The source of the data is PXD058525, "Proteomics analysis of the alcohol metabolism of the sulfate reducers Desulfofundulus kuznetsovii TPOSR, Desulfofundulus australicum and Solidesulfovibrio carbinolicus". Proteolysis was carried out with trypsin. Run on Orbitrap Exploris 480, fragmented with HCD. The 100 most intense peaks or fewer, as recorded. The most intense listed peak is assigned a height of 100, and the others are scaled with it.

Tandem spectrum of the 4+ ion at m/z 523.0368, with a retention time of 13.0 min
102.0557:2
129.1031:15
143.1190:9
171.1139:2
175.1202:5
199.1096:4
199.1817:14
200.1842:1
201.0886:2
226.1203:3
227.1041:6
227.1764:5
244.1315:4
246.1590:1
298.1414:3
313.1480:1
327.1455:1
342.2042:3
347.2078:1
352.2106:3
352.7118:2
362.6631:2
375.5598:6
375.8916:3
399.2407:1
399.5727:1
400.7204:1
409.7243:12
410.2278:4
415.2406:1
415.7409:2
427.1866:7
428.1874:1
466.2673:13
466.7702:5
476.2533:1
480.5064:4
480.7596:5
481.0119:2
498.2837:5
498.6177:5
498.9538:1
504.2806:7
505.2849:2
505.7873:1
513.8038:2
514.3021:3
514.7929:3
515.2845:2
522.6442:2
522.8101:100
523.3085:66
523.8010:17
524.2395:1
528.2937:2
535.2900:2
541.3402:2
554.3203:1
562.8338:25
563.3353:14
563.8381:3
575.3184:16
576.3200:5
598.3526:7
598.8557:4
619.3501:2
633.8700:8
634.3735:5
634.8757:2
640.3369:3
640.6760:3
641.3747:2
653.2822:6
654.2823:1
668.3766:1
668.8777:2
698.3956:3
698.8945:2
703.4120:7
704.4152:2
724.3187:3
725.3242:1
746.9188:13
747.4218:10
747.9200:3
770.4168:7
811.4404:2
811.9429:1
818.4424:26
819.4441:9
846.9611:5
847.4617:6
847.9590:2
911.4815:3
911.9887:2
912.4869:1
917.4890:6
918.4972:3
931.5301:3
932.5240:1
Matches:
- GLPEAEPEAAPERVPAKTAR, probability 99%
Formula: C90H149N27O30; Bond coverage: 13 of 19; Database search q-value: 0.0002; Protein: Peptidoglycan-binding protein (C3Y92_06160, A0A4P6HJ27); Residues: 274-293
Annotated peaks:
mz,ion
102.06,immonium E
143.12,a2
171.11,b2
175.12,y1
246.16,y2
298.14,int. PEA
347.21,y3
375.56,y10^3+
375.89,y10^3+ isotope
399.24,y11^3+
399.57,y11^3+ isotope
427.19,int. PEAE
428.19,int. PEAE isotope
480.51,y18^4+
480.76,y18^4+ isotope
481.01,y18^4+ 2nd isotope
498.28,y14^3+
498.62,y14^3+ isotope
498.95,y14^3+ 2nd isotope
514.30,y9^2+
524.24,int. PEAEP
554.32,y10-NH3^2+
562.83,y10^2+
563.34,y10^2+ isotope
563.84,y10^2+ 2nd isotope
598.35,y11^2+
598.86,y11^2+ isotope
633.87,y12^2+
634.37,y12^2+ isotope
634.88,y12^2+ 2nd isotope
640.34,y18^3+
640.68,y18^3+ isotope
653.28,int. PEAEPE
654.28,int. PEAEPE isotope
698.40,y13^2+
698.89,y13^2+ isotope
746.92,y14^2+
747.42,y14^2+ isotope
747.92,y14^2+ 2nd isotope
811.44,y15^2+
811.94,y15^2+ isotope
846.96,y16^2+
847.46,y16^2+ isotope
847.96,y16^2+ 2nd isotope
911.48,y17^2+
911.99,y17^2+ isotope
912.49,y17^2+ 2nd isotope